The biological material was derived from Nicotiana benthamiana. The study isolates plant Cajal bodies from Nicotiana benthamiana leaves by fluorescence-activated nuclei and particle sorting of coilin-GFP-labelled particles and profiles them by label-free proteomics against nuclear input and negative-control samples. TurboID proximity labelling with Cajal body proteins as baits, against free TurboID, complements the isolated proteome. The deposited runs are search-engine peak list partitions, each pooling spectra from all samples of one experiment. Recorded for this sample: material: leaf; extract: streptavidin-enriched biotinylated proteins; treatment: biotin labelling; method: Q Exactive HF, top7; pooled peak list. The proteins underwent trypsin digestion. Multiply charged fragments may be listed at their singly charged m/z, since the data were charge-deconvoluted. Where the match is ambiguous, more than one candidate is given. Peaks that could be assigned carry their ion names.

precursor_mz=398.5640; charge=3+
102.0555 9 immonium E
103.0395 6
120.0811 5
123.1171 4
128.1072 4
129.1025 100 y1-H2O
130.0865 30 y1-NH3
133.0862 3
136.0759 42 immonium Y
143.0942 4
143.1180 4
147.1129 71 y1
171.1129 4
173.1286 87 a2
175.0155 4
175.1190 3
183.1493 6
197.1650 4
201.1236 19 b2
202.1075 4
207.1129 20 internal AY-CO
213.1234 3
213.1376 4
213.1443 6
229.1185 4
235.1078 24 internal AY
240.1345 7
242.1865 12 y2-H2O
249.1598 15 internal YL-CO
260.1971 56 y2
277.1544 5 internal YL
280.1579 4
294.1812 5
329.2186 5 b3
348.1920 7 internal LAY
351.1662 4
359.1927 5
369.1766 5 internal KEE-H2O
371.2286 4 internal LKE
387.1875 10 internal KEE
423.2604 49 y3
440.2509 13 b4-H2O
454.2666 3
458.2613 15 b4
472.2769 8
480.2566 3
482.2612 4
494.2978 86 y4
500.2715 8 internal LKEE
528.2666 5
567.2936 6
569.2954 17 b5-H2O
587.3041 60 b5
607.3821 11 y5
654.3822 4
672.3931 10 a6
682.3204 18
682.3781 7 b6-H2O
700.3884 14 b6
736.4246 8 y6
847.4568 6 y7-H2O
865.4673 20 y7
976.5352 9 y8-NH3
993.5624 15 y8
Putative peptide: SLKEELAYLK
Posterior probability: 0.99
Runners-up: none in contention
Modified residues: none; Formula: C55H92N12O17; Mass error: -0.1 ppm; Matched intensity: 85%; Bonds covered: 8 of 9; Peptide ends: one end was not made by the enzyme; Order taken from the database: S1-L2